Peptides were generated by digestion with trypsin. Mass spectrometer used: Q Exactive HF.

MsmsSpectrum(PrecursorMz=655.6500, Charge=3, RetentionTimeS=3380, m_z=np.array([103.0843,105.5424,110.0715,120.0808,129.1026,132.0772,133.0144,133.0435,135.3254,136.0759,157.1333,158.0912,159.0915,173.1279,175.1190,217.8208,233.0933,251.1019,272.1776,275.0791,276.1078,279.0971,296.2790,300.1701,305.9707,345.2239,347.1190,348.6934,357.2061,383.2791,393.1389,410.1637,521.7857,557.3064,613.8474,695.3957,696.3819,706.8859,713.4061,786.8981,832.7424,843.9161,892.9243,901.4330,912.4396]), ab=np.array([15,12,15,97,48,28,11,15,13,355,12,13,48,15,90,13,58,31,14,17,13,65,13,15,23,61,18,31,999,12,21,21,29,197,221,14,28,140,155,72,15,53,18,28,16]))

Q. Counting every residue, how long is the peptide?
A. A total of 16 residues.

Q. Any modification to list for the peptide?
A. Yes, the peptide is modified: carbamidomethylation on C4.

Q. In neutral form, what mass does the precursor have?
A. 1963.928 Da. Working: subtract the proton mass 1.00728 from the m/z, then multiply by 3.

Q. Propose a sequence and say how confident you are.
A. YDNC[Carbamidomethyl]WLALTDPRDVAR - very strong

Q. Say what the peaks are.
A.
mz,ion
357.2061,y6++
136.0759,Y immonium
613.8474,y11++
557.3064,y10++
713.4061,y6
706.8859,y12++
175.1190,y1
786.8981,y13++
279.0971,b2
345.2239,y3
843.9161,y14++
159.0915,W immonium
251.1019,a2
348.6934,y6-NH3++
521.7857,y9++
696.3819,y6-NH3
901.4330,y15++
393.1389,b3
892.9243,y15-NH3++
347.1190,internal C[Carbamidomethyl]W
275.0791,internal NC[Carbamidomethyl]
133.0435,C(cam) immonium
300.1701,y5-NH3++
695.3957,y6-H2O
158.0912,y1-NH3

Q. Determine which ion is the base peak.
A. For m/z 357.2061, the assignment is y6++: the last 6 residues (PRDVAR), charge 2+.

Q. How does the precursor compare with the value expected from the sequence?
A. m/z calculated: 655.6476. Resulting error: +3.6 ppm.

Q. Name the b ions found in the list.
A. b2 and b3.

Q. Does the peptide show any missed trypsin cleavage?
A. Missed after R12; count 1.